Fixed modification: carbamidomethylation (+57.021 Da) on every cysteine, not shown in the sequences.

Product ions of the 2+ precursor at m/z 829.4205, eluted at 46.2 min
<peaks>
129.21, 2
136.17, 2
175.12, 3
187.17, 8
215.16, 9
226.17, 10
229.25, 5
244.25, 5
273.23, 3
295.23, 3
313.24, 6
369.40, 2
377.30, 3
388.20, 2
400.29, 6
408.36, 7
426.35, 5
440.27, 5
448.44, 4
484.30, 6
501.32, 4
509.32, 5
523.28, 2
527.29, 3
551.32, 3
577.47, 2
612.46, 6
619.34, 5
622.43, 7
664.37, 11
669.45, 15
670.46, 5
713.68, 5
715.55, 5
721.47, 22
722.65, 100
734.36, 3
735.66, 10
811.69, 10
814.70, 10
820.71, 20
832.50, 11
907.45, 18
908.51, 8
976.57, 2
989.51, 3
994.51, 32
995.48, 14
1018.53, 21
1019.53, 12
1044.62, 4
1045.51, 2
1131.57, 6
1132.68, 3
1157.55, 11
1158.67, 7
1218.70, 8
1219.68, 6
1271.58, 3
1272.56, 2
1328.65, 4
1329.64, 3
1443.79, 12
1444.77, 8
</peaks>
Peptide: (+26)-STPQSIWYGPDRPK 85%
Mass error: +0.3 ppm; Share of listed intensity explained: 54%; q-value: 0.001; Observed mass: 1656.826 Da
Peaks accounted for: 244.25 y2; 400.29 y3; 669.45 y6; 832.50 y7; 1018.53 y8; 1131.57 y9; 1218.70 y10; 1443.79 y12; 722.65 y12++; 215.16 b2; 440.27 b4; 527.29 b5; 989.51 b8; 129.21 y1-H2O; 226.17 y2-H2O; 1328.65 y11-H2O; 295.23 b3-NH3; 509.32 b5-H2O; 622.43 b6-H2O; 187.17 a2; 820.71 precursor-H2O++; 136.17 imm Y; 670.46 y6 M+1; 1019.53 y8 M+1; 1132.68 y9 M+1; 1219.68 y10 M+1; 1444.77 y12 M+1

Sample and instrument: Source species: Arabidopsis thaliana. Recorded for this sample: material: seedlings; time: 10 days old. Protein digestion was performed with trypsin. MS used: Orbitrap Fusion. Fragment masses are of low resolution, good to about 0.5 m/z.